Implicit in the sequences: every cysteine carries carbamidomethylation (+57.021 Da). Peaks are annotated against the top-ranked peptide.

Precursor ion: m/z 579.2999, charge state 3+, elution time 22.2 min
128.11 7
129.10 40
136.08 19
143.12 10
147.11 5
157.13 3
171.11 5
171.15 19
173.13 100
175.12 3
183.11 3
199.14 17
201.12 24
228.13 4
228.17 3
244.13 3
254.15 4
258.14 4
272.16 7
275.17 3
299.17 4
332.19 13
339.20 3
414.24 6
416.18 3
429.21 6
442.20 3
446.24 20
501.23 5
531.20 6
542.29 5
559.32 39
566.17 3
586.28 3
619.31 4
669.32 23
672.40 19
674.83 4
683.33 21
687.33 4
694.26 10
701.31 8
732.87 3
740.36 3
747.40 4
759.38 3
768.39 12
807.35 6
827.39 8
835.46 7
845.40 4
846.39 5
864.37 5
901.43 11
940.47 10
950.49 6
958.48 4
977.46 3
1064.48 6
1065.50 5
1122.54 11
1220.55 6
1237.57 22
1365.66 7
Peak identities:
| m/z | ion |
|---|---|
| 147.11 | y1 |
| 275.17 | y2 |
| 332.19 | y3 |
| 446.24 | y4 |
| 559.32 | y5 |
| 672.40 | y6 |
| 835.46 | y7 |
| 950.49 | y8 |
| 1122.54 | y10 |
| 1237.57 | y11 |
| 1365.66 | y12 |
| 683.33 | y12++ |
| 732.87 | y13++ |
| 768.39 | y14++ |
| 201.12 | b2 |
| 272.16 | b3 |
| 901.43 | b9 |
| 1064.48 | b10 |
| 129.10 | y1-H2O |
| 258.14 | y2-NH3 |
| 429.21 | y4-NH3 |
| 542.29 | y5-NH3 |
| 1220.55 | y11-NH3 |
| 674.83 | y12-NH3++ |
| 759.38 | y14-H2O++ |
| 183.11 | b2-H2O |
| 254.15 | b3-H2O |
| 173.13 | a2 |
| 143.12 | int. VA-CO |
| 171.11 | int. VA |
| 228.13 | int. LN |
| 228.17 | int. VK |
| 244.13 | int. KD |
| 414.24 | int. AVKD |
| 416.18 | int. KDGD |
| 136.08 | imm(Y) |
First choice: TVAVKDGDDYILNGQK
How sure: 0.99
Alternative assignments: n/a
Formula: C75H122N20O27; Calculated mass: 1734.8788 Da; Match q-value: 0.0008; Protein match: Acyl-CoA dehydrogenase, C-terminal domain protein (HMP0721_1528, E6MHP3); Residues: 137-152; Neutral mass: 1734.878 Da

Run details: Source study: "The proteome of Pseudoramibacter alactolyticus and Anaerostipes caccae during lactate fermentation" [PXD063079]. The study covers Anaerostipes caccae and Pseudoramibacter alactolyticus. Recorded for this sample: material: cells; time: mid-exponential phase. The digest was prepared with trypsin. MS instrument: Q Exactive | fragmentation: HCD.